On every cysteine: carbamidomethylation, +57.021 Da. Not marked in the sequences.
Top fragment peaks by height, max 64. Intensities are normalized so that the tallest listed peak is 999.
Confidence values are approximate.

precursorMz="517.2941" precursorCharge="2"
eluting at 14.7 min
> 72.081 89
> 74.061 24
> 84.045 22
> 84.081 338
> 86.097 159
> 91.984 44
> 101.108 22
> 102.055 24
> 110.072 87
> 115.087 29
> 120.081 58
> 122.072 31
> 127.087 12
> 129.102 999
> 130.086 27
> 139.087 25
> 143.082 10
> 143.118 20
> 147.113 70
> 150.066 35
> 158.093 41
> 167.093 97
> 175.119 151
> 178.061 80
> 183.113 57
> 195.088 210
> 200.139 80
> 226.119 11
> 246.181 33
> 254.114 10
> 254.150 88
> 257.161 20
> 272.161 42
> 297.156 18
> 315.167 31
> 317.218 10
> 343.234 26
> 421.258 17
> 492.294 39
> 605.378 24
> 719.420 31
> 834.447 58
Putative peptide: AKDNLAFVR (confidence 0.99)
PTMs: none
Elemental formula: C46H76N14O13
Theoretical neutral mass: 1032.5716 Da
Precursor error: +2.0 ppm
Intensity explained: 37%
Bond coverage: 6 of 8
Observed mass: 1032.574 Da
Order not fixed by the main ion series: A1-K2, F7-V8
Fragment matches: 72.081: immonium V | 84.081: immonium K-NH3 | 86.097: immonium L/I | 101.108: immonium K | 120.081: immonium F | 158.093: y1-NH3 | 175.119: y1 | 183.113: b2-NH3 | 200.139: b2 | 257.161: y2-NH3 | 297.156: b3-H2O | 315.167: b3 | 421.258: y3 | 492.294: y4 | 605.378: y5 | 719.420: y6 | 834.447: y7

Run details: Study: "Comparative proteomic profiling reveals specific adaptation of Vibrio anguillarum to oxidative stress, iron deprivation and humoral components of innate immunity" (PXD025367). Species sampled: Vibrio anguillarum. Protein digestion was performed with trypsin. Acquisition details: instrument Q Exactive, fragmentation HCD.